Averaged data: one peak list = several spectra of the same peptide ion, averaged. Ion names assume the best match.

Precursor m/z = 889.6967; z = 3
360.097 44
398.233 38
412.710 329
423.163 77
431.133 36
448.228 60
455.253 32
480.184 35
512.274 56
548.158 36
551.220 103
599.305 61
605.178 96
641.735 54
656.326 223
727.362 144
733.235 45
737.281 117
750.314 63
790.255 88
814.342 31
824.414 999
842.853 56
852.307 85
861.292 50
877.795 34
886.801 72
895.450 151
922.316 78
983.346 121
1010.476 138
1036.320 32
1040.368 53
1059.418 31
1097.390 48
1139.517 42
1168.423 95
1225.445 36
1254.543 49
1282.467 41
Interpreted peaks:
  360.097 internal DED
  398.233 y4
  412.710 y10++
  423.163 b3
  431.133 internal DEDA
  448.228 y11++
  455.253 y5
  480.184 b4
  512.274 y6
  551.220 b5
  599.305 y7
  656.326 y8
  727.362 y9
  737.281 b7
  750.314 y17++
  814.342 y19++
  824.414 y10
  842.853 y20++
  852.307 b8
  895.450 y11
  983.346 b9
  1010.476 y12
  1040.368 b10
  1097.390 b11
  1139.517 y13
  1168.423 b12
  1225.445 b13
  1254.543 y14
  1282.467 b14
Match: MYQGAGEDMGGAGGMDEDAPAGSGGPGPK, 0.99
Modified residues: none | Intensity explained: 84% | Order taken from the database: M1-Q3, G6-E7, P26-K29

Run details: Sampled organism(s): Zea mays. Note that fragmentation was by CID.